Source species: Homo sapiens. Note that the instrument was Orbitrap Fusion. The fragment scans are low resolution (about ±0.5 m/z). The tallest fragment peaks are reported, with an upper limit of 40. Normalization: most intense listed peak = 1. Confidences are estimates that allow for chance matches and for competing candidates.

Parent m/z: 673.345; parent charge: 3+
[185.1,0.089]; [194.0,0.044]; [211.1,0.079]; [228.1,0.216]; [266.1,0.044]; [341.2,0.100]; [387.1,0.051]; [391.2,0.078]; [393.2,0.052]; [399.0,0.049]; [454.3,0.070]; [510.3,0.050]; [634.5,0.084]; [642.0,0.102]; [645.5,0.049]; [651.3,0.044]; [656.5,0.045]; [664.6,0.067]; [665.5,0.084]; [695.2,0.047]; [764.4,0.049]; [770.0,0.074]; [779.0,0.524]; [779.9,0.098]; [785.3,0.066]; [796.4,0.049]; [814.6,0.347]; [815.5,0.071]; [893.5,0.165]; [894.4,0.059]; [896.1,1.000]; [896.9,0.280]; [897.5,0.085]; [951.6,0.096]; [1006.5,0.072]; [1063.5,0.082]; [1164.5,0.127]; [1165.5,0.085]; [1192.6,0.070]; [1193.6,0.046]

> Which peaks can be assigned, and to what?
185.1  y1 +R(+10.01)
387.1  y3 +TT
785.3  y7
393.2  y7^2
1164.5  y11
779.0  y14^2 +PER(+10.01)
814.6  y15^2 +A
896.1  y16^2 +Y
228.1  b2 +VQ
391.2  b3 +Y
770.0  y14-H2O^2
634.5  y17-H2O^3
211.1  b2-NH3
665.5  y12^2 or b12^2
951.6  b8 or y17-NH3^2
1165.5  y11 iso1

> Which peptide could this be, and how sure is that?
#1 VQYAPER(+10.01)PGPQPTAETTR(+10.01) (confidence 99%)

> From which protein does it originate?
Beta-arrestin-1 (ARRB1, P49407), residues 171 to 188.

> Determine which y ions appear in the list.
y1, y3, y7, y11, y14, y15 and y16.

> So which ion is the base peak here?
The ion observed at m/z 896.1 is y16^2. It represents the last 16 residues (YAPERPGPQPTAETTR), charge 2+.

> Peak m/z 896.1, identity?
The peak at m/z 896.1 is y16^2: the last 16 residues (YAPERPGPQPTAETTR), charge 2+.